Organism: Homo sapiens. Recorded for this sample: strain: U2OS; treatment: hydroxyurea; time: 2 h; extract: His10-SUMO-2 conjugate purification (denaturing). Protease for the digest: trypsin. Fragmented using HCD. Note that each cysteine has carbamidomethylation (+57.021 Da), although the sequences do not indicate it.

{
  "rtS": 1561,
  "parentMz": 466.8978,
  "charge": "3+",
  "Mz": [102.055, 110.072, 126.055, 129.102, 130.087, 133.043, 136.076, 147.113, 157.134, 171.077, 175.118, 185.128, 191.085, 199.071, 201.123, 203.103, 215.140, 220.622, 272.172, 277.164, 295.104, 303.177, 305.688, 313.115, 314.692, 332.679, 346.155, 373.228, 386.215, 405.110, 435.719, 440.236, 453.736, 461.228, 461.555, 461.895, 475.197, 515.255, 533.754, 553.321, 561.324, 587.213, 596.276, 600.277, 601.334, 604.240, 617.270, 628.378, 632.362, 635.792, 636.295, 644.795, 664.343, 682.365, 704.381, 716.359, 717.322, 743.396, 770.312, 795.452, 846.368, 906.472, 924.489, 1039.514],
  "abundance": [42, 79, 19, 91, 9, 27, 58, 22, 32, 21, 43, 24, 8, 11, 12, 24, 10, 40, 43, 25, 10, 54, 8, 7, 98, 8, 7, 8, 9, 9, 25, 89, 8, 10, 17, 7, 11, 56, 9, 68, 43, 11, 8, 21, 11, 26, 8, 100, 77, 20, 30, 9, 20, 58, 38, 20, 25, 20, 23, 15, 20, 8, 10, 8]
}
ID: KACDELELHQR, 0.99
Formula: C57H95N19O20S; Mass error: -0.4 ppm; Source protein: Zinc finger MYND domain-containing protein 11 (ZMYND11, Q15326); Taxon: Homo sapiens; Measured neutral mass: 1397.672 Da
Matched peaks: Imm-E = 102.055, Imm-H = 110.072, Imm-C(cam) = 133.043, y1 = 175.118, y3++ = 220.622, y4++ = 277.164, y2 = 303.177, y5-H2O++ = 332.679, internal CDE = 405.110, y3 = 440.236, parent-NH3+++ = 461.228, b4 = 475.197, y4 = 553.321, b5-NH3 = 587.213, y9++ = 600.277, b5 = 604.240, y10++ = 635.792, y10++ isotope = 636.295, y5 = 682.365, b6 = 717.322, y6 = 795.452, b7 = 846.368, y7-H2O = 906.472, y7 = 924.489, y8 = 1039.514